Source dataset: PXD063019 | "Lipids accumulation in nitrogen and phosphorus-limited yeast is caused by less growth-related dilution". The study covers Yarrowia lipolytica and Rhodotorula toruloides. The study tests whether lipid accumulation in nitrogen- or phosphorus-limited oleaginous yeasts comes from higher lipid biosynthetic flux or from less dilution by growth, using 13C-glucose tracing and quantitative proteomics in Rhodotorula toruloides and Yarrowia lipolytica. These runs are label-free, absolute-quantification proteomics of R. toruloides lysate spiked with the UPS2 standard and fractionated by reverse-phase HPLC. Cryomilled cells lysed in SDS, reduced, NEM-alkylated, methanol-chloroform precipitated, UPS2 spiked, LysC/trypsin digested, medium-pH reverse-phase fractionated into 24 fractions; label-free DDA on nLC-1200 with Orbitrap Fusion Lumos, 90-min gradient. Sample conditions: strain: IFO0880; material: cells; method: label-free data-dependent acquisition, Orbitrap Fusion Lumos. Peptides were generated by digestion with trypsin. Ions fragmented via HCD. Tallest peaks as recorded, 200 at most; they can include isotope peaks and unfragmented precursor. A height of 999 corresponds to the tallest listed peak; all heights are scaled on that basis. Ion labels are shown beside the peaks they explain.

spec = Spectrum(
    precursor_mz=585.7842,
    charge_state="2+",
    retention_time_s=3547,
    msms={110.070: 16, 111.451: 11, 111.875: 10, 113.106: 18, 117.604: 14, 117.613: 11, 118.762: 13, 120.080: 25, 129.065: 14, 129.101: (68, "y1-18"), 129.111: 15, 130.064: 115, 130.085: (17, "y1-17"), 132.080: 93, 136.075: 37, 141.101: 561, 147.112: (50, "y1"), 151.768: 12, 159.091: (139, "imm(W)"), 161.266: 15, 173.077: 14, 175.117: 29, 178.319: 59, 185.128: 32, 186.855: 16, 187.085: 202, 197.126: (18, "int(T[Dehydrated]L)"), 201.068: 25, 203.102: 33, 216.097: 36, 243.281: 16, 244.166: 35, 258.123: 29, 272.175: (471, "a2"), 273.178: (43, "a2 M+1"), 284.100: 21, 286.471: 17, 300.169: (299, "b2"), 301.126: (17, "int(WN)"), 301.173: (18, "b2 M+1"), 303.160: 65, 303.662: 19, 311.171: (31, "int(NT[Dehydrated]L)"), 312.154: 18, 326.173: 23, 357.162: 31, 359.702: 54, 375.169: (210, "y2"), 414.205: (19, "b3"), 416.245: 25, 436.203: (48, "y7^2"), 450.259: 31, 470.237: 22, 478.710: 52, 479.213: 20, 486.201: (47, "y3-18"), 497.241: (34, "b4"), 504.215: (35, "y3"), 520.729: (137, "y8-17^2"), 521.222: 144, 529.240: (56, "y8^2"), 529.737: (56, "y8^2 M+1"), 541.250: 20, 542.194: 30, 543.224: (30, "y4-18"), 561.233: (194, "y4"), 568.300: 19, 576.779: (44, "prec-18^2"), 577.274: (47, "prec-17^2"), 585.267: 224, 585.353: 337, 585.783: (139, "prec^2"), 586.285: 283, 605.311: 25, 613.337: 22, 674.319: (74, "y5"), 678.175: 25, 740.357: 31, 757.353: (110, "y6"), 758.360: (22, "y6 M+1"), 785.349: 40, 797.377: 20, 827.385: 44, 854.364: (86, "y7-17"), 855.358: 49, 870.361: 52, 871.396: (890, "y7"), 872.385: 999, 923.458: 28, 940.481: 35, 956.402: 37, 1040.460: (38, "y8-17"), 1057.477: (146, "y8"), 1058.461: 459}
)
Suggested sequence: LWNT[Dehydrated]LGEC[Nethylmaleimide]K (high, 90%)
Modified residues: dehydration on T4 and N-ethylmaleimide on C8
Chemical formula: C53H79N13O15S
Precursor mass error: -0.1 ppm
Backbone bonds with an ion: 8 of 8
Observed mass: 1169.554 Da
Order not fixed by the main ion series: none